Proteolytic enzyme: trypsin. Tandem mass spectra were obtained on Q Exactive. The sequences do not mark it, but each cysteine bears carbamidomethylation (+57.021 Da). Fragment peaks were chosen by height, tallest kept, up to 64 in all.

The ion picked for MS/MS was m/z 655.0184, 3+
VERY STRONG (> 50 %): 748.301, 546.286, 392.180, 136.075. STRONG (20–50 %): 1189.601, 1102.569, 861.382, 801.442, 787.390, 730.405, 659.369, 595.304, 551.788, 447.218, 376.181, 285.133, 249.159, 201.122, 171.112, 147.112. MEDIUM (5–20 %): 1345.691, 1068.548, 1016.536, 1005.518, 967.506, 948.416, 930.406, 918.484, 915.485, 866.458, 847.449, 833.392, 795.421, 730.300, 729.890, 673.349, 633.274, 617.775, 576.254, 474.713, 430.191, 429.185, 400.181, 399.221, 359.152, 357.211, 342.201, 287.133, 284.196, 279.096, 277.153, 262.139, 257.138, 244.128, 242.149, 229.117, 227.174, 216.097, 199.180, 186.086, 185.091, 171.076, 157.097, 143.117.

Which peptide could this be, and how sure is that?
LYDILGVSPSASENELKK
Certainty: 0.99

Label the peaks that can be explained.
y1 147.112
y7 847.449
y8 918.484
y9 1005.518
y10 1102.569
y10++ 551.788
y11 1189.601
y11++ 595.304
y13 1345.691
y13++ 673.349
y14++ 729.890
b2 277.153
b3 392.180
a2 249.159
int. GVS 244.128
int. ILG 284.196
int. DIL 342.201
int. LGVS 357.211
int. DILG 399.221
imm(Y) 136.075
Probable second peptide in the scan: HFSGFGDISTNAAIVANDK, charge 3, m/z 655.32; its peaks: y2 262.139, b2 285.133, y3 376.181, b4 429.185, y4 447.218, y5 546.286, b5 576.254, b6 633.274, y6 659.369, y7 730.405, b7 748.301, y8 801.442, b8 861.382, y9 915.485, b9 948.416, y10 1016.536